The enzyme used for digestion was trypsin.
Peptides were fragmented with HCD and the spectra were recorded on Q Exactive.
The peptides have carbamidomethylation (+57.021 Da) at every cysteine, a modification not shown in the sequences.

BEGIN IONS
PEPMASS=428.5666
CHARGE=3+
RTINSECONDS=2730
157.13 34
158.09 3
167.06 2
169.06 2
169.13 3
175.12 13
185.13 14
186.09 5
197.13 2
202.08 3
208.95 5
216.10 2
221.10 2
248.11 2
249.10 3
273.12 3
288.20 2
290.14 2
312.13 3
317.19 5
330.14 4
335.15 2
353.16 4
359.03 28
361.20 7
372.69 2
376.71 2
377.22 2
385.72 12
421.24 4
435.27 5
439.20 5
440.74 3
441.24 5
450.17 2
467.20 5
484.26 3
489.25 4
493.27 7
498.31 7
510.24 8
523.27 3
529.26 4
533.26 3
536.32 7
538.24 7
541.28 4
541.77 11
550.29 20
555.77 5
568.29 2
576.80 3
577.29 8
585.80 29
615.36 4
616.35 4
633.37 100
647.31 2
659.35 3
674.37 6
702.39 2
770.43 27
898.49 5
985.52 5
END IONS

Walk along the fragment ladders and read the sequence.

Precursor m/z 428.5666, charge 3+, neutral mass 1282.678 Da.

We read the y series from the C-terminus, starting from water plus a proton (19.018):
y1 175.12: +156.10 = R
y2 288.20: +113.08 = L/I
y3 435.27: +147.07 = F
y4 536.32: +101.05 = T
y5 633.37: +97.05 = P
y6 770.43: +137.06 = H
y7 898.49: +128.06 = Q
y8 985.52: +87.03 = S
Subtract the last y ion from the whole peptide (MH+): 298.17 = a stretch that the mass alone does not identify

Result: <gap 298.17>SQHPTFLR, incomplete where a mass is shown. L stands for leucine or isoleucine, which have the same mass.

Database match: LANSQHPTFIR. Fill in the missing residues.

LAN accounts for the 298.17 gap (calc. 298.164).
Whole peptide: calculated 1282.678 Da, measured 1282.678.

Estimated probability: 99%
Ion assignments:
157.13,a2
158.09,y1-NH3
175.12,y1
185.13,b2
186.09,internal-AN
202.08,internal-NS
216.10,internal-SQ
273.12,internal-ANS
288.20,y2
312.13,internal-NSQ-H2O
317.19,y5^2
330.14,internal-NSQ
335.15,internal-SQH-H2O
353.16,internal-SQH
376.71,y6-H2O^2
385.72,y6^2
435.27,y3
440.74,y7-H2O^2
441.24,y7-NH3^2
484.26,y8-H2O^2
493.27,y8^2
536.32,y4
541.28,y9-H2O^2
541.77,y9-NH3^2
550.29,y9^2
576.80,y10-H2O^2
577.29,y10-NH3^2
585.80,y10^2
615.36,y5-H2O
633.37,y5
770.43,y6
898.49,y7
985.52,y8